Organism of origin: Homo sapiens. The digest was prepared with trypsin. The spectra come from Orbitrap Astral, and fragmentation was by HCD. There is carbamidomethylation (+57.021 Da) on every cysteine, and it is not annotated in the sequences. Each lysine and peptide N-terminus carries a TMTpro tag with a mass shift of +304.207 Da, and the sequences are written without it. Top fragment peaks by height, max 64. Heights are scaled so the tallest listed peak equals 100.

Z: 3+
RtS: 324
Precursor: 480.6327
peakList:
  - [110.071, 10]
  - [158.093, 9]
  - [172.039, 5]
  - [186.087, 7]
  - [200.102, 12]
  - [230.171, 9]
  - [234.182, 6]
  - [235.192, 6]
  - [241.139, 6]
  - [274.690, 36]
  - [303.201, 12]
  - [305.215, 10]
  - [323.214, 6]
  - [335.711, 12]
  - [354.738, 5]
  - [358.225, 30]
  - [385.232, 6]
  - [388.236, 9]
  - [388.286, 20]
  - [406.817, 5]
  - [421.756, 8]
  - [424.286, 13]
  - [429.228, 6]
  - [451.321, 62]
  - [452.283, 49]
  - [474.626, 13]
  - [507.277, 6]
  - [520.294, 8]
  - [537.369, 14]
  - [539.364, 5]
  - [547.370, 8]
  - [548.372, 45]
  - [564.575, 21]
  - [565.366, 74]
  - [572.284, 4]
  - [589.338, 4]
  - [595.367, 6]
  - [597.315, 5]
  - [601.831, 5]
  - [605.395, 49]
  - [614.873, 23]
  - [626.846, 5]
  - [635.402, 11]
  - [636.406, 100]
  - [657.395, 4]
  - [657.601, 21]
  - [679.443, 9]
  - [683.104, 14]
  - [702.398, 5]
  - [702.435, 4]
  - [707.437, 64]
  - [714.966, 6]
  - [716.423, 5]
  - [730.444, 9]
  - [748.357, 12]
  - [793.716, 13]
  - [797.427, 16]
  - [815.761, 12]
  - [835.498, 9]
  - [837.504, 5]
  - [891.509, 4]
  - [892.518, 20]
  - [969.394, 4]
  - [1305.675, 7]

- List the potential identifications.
  FIAAQGPK
Posterior probability: 99%

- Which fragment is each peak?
  451.321 y1 +K, 548.372 y2 +P, 274.690 y2^2, 605.395 y3 +G, 303.201 y3^2, 452.283 b1 +F, 565.366 b2 +I, 636.406 b3 +A, 707.437 b4 +A, 835.498 b5 +Q, 892.518 b6 +G, 716.423 y4-NH3, 424.286 a1, 537.369 a2, 679.443 a4, 474.626 precursor-H2O^3, 158.093 int(QG-CO), 186.087 int(QG), 200.102 int(AQ), 305.215 intact tag